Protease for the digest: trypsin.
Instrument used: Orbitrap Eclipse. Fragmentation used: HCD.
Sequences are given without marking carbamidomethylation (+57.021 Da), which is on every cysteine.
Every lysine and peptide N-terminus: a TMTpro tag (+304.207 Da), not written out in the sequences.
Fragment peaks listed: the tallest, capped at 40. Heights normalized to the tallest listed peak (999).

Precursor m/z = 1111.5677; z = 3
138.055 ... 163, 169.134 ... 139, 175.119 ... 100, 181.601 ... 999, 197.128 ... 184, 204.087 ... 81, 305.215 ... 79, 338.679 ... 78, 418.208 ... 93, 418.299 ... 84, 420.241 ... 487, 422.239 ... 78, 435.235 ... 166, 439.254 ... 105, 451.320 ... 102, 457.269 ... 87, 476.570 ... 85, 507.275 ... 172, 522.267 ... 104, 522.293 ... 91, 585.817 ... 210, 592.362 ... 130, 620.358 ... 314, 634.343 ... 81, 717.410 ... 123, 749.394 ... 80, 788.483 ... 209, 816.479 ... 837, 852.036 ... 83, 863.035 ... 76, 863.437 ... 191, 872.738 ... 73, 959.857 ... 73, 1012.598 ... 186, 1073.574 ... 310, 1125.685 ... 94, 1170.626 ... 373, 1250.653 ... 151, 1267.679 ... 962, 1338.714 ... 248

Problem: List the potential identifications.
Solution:
- N[Deamidated]SLPVPVLETYNSCDAPPPLNNLSPYR, probability 99%

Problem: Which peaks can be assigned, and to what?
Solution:
- 1267.679: y11+
- 816.479: b5+
- 420.241: b1+
- 1170.626: y10+
- 620.358: b3+
- 1073.574: y9+
- 1338.714: y12+
- 585.817: y10++
- 788.483: a5+
- 863.437: y7+
- 1012.598: b7+
- 197.128: internal-PV
- 507.275: b2+
- 435.235: y3+
- 1250.653: y11-NH3+
- 169.134: internal-PV-CO
- 592.362: a3+
- 717.410: b4+
- 439.254: internal-PVLE
- 522.267: y4+
- 175.119: y1+
- 1125.685: b8+
- 418.208: y3-NH3+
- 634.343: y11++
- 749.394: y6+
- 305.215: whole tag
- 422.239: internal-PPLN

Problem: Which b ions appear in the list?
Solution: b1, b2, b3, b4, b5, b7 and b8.